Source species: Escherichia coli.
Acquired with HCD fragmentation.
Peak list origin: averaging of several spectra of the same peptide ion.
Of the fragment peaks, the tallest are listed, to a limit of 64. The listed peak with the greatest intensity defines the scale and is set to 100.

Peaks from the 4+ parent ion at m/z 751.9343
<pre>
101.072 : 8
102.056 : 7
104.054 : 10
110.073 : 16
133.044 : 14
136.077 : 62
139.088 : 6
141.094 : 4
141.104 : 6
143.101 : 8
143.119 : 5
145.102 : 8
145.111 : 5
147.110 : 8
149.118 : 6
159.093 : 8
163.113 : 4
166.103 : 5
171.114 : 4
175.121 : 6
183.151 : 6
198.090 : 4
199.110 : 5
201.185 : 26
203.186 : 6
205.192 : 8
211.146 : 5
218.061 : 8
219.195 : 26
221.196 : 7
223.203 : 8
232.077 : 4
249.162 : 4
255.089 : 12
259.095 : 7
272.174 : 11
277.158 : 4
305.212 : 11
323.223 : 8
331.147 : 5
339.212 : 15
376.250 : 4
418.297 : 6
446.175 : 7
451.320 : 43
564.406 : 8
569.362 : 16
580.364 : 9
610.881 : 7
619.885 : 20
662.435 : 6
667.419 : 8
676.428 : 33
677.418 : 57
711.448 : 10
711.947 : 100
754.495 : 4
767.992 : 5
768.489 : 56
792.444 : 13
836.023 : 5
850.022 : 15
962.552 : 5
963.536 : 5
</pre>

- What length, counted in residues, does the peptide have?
  The peptide has 19 residues.

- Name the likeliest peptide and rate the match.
  [iTRAQ8plex]-K[iTRAQ8plex]ATLDTLALYLAC[Carbamidomethyl]GIDPEK[iTRAQ8plex] - 99%

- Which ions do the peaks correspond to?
  immonium E: 102.056
immonium C(cam): 133.044
immonium Y: 136.077
GI-CO internal: 143.119
GI internal: 171.114
C[Carbamidomethyl]G internal: 218.061
AC[Carbamidomethyl] internal: 232.077
LY-CO internal: 249.162
LY internal: 277.158
intact tag: 305.212
C[Carbamidomethyl]GI internal: 331.147
y3^2: 339.212
C[Carbamidomethyl]GID internal: 446.175
y1: 451.320
b5^2: 569.362
y2: 580.364
b6-H2O^2: 610.881
b6^2: 619.885
b7-H2O^2: 667.419
b7^2: 676.428
y3: 677.418
b8^2: 711.947
b9^2: 768.489
y4: 792.444
b10^2: 850.022
y6: 962.552

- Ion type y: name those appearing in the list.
  y1, y2, y3, y4 and y6.